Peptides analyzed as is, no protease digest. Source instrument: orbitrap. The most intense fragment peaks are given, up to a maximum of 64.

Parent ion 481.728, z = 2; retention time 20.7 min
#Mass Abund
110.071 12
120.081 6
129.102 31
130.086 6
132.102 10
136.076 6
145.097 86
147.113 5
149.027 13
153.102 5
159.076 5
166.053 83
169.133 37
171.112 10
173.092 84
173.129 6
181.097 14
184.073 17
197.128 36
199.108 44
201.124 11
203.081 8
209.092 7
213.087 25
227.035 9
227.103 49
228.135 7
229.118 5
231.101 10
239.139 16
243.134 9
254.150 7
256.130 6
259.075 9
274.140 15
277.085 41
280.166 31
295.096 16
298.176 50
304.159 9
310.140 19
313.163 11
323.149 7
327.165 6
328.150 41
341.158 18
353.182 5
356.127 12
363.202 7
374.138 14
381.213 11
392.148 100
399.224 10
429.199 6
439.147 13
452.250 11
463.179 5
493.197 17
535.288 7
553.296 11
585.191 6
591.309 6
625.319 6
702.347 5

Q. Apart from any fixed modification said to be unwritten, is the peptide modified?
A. Yes, as follows: oxidation on M9.

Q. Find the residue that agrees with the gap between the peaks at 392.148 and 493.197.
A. The spacing comes out at 101.049. That corresponds to threonine (T), residue mass 101.048.

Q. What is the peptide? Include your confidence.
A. TATPVTPEM(+15.99)
Estimated confidence: almost certain

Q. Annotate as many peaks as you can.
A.
| m/z | ion |
|---|---|
| 166.053 | y1 +M(+15.99) |
| 295.096 | y2 +E |
| 392.148 | y3 +P |
| 493.197 | y4 +T |
| 173.092 | b2 +TA |
| 274.140 | b3 +T |
| 277.085 | y2-H2O |
| 328.150 | y3-CH4SO |
| 374.138 | y3-H2O |
| 429.199 | y4-CH4SO |
| 625.319 | y6-CH4SO |
| 256.130 | b3-H2O |
| 353.182 | b4-H2O |
| 452.250 | b5-H2O |
| 553.296 | b6-H2O |
| 145.097 | a2 |
| 169.133 | int(PV-CO) |
| 171.112 | int(TP-CO) |
| 173.129 | int(VT-CO) |
| 181.097 | int(TP-H2O) |
| 197.128 | int(PV) |
| 199.108 | int(TP) |
| 201.124 | int(VT) |
| 209.092 | int(PE-H2O) |
| 227.103 | int(PE) |
| 280.166 | int(TPV-H2O) |
| 298.176 | int(TPV) |
| 399.224 | int(TPVT) |

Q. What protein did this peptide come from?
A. Nebulin (NEB, P20929), residues 8173 to 8181.

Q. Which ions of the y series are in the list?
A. y1, y2, y3 and y4.

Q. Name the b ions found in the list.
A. b2 and b3.